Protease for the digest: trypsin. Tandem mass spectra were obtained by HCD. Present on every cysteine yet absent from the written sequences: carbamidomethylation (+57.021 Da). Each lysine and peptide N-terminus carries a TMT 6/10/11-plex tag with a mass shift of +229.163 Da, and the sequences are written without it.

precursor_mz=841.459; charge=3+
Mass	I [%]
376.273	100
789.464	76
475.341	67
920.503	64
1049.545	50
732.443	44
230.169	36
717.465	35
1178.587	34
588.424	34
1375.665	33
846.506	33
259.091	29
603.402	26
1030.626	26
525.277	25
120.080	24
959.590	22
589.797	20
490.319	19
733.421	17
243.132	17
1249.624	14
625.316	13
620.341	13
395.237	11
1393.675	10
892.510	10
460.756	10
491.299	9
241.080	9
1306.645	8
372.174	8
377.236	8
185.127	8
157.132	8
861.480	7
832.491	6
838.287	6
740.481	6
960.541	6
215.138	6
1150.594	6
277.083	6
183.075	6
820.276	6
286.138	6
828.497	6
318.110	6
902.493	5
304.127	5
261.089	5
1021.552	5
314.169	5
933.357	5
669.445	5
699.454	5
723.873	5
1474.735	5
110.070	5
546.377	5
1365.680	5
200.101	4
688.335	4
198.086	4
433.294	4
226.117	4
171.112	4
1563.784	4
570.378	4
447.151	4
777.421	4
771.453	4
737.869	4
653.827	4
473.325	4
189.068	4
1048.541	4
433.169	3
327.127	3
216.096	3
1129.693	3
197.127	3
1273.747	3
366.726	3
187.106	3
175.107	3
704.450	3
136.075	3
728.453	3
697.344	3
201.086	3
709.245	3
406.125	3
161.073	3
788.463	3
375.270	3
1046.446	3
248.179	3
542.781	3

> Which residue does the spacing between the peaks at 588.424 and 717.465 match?
The residue mass of glutamate (E) is 129.043, which matches the gap of 129.041.

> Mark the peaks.
376.273 [y(1) +K], 475.341 [y(2) +V], 588.424 [y(3) +L], 717.465 [y(4) +E], 846.506 [y(5) +E], 959.590 [y(6) +L], 1030.626 [y(7) +A], 1129.693 [y(8) +V], 1273.747 [y(10) +GS], 377.236 [b(1) +F], 490.319 [b(2) +I], 603.402 [b(3) +L], 732.443 [b(4) +E], 789.464 [b(5) +G], 920.503 [b(6) +M], 1049.545 [b(7) +E], 1178.587 [b(8) +E], 1249.624 [b(9) +A], 1306.645 [b(10) +G], 1393.675 [b(11) +S], 1563.784 [b(13) +VA], 699.454 [y(4)-18], 828.497 [y(5)-18], 771.453 [b(5)-18], 902.493 [b(6)-18], 1375.665 [b(11)-18], 1474.735 [b(12)-18], 704.450 [a(4)], 892.510 [a(6)], 1021.552 [a(7)], 1150.594 [a(8)], 1365.680 [a(11)], 157.132 [internal AL-28], 161.073 [internal GM-28], 171.112 [internal VA], 183.075 [internal EA-18], 185.127 [internal AL], 187.106 [internal SV], 189.068 [internal GM], 198.086 [internal AGS-18], 201.086 [internal EA], 215.138 [internal LE-28], 216.096 [internal AGS], 241.080 [internal EE-18], 243.132 [internal LE], 259.091 [internal EE], 261.089 [internal ME], 314.169 [internal ALE], 318.110 [internal EGM], 372.174 [internal LEE], 447.151 [internal EGME], 120.080 [imm F], 230.169 [cleaved tag]

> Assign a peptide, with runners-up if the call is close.
1. FILEGMEEAGSVALEELVK | 99%